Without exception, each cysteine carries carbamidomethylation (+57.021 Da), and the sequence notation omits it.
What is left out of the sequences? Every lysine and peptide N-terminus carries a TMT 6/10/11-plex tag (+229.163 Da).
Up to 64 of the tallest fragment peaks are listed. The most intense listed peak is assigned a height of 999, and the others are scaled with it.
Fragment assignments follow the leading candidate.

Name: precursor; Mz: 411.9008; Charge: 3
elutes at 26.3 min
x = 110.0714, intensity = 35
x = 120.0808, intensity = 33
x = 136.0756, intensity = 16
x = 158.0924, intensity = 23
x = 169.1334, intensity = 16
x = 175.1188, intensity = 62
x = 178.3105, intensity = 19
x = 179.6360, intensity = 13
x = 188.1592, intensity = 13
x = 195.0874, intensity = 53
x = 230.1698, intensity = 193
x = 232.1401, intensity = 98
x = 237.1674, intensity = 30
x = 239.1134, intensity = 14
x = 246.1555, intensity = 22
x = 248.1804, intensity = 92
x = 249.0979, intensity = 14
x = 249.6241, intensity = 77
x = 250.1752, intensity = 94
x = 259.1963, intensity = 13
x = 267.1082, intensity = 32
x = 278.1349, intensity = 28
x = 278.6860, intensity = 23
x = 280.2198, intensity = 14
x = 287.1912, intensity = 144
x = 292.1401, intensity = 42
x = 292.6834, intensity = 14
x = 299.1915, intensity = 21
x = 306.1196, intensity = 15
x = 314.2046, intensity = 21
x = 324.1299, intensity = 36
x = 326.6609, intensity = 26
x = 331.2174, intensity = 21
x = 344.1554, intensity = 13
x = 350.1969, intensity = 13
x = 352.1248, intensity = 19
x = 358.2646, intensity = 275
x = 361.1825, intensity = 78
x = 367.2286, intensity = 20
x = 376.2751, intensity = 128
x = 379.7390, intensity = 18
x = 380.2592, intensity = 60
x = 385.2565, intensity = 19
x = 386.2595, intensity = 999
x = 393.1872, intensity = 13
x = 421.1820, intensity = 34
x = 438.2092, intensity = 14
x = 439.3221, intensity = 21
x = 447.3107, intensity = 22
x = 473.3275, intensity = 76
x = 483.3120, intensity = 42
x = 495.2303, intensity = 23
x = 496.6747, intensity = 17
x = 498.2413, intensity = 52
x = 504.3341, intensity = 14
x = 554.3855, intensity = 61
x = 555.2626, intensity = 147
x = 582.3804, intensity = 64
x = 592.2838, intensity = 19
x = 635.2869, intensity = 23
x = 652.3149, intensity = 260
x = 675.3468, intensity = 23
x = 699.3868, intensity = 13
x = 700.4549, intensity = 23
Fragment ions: y1 175.1188, y2 232.1401, y3 361.1825, y4 498.2413, y4++ 249.6241, y5 555.2626, y5++ 278.1349, y6 652.3149, y6++ 326.6609, b1 287.1912, b2 386.2595, b3 483.3120, b4 582.3804, y1-NH3 158.0924, y3-NH3 344.1554, y6-NH3 635.2869, a1 259.1963, a2 358.2646, a4 554.3855, internal GH 195.0874, internal HE-CO 239.1134, internal HE-H2O 249.0979, internal HE 267.1082, internal PGH 292.1401, internal GHE-H2O 306.1196, internal GHE 324.1299, internal PGHE 421.1820, imm(H) 110.0714, intact tag 230.1698
Peptide matches:
#1 GVPVPGHEGR, firm, 99%
PTMs: only the fixed ones
Calculated mass: 1232.6829 Da
Precursor error: -1.9 ppm
Matched intensity: 74%
Backbone bonds with an ion: 9 of 9
Protein match: Long-chain fatty acid transport protein 2 (Slc27a2, O35488)
Location: 514-523
Species: Mus musculus
Observed mass: 1232.681 Da
Peptide ends: one end was not made by the enzyme

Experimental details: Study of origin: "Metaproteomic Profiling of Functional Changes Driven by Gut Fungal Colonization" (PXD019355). Sample organism: Mus musculus. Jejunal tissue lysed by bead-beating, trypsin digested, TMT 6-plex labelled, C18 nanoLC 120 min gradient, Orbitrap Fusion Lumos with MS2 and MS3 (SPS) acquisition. Sample details: material: jejunal tissue. The digestion used trypsin. For these measurements the instrument was Orbitrap Fusion Lumos and fragmentation was done by HCD.